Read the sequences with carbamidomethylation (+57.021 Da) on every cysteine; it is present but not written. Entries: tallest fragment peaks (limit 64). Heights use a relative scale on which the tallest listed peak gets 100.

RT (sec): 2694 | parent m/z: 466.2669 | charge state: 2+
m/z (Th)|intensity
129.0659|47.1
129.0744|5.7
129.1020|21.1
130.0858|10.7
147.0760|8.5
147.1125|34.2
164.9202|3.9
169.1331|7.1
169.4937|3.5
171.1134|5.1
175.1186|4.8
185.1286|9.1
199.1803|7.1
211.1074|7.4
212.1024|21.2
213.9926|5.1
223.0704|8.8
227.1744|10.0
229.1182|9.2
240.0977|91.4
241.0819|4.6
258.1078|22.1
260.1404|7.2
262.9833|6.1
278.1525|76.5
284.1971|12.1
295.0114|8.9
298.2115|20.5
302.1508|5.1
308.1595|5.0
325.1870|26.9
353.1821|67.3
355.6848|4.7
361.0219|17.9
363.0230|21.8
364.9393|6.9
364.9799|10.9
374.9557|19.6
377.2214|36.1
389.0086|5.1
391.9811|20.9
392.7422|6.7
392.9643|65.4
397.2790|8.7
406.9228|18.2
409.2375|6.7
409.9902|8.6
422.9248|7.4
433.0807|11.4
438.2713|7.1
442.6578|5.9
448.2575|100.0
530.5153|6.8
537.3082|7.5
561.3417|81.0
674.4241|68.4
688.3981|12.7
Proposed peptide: EQLLAVMK, 99%
PTMs: none
Formula: C41H74N10O12S
Calculated mass: 930.5208 Da
Error: -1.7 ppm
Intensity explained: 61%
Backbone bonds with an ion: 6 of 7
Protein: Cilia- and flagella- associated protein 210 (CFAP210, Q0VFZ6)
Protein positions: 401-408
Organism: Homo sapiens
Neutral mass: 930.519 Da
Stretches of unproven order: E1-Q2
Peak assignments: 448.2575 = y4 | 240.0977 = b2-H2O | 561.3417 = y5 | 278.1525 = y2 | 674.4241 = y6 | 353.1821 = b3-H2O | 377.2214 = y3 | 147.1125 = y1 | 258.1078 = b2 | 129.1020 = y1-H2O | 298.2115 = int LLA | 284.1971 = int LAV | 130.0858 = y1-NH3 | 227.1744 = int LL | 185.1286 = int LA | 397.2790 = int LLAV | 260.1404 = y2-H2O | 199.1803 = int LL-CO | 171.1134 = int AV | 302.1508 = int AVM | 241.0819 = b2-NH3

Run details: The sample was sourced from Homo sapiens. Proteins were cut into peptides with trypsin. Method used for fragmentation: HCD.